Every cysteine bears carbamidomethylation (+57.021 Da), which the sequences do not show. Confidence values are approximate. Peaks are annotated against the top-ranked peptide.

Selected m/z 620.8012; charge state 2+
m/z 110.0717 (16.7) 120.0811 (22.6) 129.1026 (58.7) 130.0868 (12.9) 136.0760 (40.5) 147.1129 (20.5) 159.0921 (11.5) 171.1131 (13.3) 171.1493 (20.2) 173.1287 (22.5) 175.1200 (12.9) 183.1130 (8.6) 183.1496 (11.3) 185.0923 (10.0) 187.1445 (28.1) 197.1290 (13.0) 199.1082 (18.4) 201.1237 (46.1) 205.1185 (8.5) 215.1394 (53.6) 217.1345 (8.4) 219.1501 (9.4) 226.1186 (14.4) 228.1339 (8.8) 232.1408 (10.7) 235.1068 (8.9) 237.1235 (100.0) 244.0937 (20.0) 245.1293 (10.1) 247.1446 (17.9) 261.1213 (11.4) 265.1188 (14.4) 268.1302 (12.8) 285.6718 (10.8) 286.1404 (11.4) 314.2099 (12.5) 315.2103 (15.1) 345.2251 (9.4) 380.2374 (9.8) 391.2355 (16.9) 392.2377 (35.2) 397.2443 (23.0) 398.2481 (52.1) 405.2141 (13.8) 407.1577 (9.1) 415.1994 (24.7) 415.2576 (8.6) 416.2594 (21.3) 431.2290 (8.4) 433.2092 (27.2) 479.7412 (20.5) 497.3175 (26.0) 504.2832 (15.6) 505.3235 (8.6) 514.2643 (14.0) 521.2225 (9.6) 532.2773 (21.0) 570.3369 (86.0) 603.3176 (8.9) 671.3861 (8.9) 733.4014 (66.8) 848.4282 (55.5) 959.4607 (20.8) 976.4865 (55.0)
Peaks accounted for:
237.1235 a2+
570.3369 y5+
733.4014 y6+
848.4282 y7+
976.4865 y8+
136.0760 imm. Y
959.4607 y8-NH3+
479.7412 y8-H2O++
265.1188 b2+
175.1200 y1+
285.6718 y5++
232.1408 y2+
345.2251 y3+
407.1577 YQD internal
Peptide matches:
#1 TYQDYPQLGR 99%
PTMs: none
Molecular formula: C55H81N15O18
Precursor error: -0.4 ppm
Intensity explained: 36%
Cleavages seen: 7 of 9
Protein: Eukaryotic peptide chain release factor GTP-binding subunit (SUP35, P05453)
Position in protein: 656-665
Residues the ladder does not order: T1-Y2, P6-Q7

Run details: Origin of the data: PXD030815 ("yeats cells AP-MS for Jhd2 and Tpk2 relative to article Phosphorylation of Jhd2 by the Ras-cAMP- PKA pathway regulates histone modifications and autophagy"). The sample is from Saccharomyces cerevisiae. Recorded for this sample: material: affinity-purified protein complexes from cell lysate; medium: YPD rich medium; time: grown to OD600 1.0; extract: anti-FLAG or IgG bead affinity purification, on-bead trypsin digest. The protease used was trypsin. MS/MS on Q Exactive HF, fragmentation by HCD.